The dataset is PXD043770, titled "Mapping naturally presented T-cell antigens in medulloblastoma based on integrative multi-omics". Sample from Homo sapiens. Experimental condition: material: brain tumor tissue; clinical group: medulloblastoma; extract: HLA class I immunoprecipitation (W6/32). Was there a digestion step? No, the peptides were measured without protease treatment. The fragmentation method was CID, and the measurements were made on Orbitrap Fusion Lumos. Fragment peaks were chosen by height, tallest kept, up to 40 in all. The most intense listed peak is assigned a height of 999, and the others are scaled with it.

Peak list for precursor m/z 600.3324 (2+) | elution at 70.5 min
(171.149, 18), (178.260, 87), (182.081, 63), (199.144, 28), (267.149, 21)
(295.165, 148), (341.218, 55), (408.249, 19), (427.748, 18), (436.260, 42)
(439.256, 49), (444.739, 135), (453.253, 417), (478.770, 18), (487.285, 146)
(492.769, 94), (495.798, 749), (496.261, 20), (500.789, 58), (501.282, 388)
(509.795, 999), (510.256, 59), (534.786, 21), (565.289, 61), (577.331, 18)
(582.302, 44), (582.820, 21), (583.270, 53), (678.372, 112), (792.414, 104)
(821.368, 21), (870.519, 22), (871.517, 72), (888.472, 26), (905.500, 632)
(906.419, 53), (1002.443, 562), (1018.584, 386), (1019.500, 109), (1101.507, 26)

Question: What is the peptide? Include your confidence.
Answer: FFNRINLIY (secure)

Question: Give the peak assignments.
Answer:
y1: 182.081
y2: 295.165
y3: 408.249
b4: 565.289
b5: 678.372
b6: 792.414
b7: 905.500
b7++: 453.253
b8: 1018.584
b8++: 509.795
b7-NH3: 888.472
b7-NH3++: 444.739
b8-H2O++: 500.789
b8-NH3++: 501.282
a2: 267.149
internal INL: 341.218

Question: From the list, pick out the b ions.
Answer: b4, b5, b6, b7 and b8.

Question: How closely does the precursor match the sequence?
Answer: Calculation gives m/z 600.3322, hence an error of +0.3 ppm.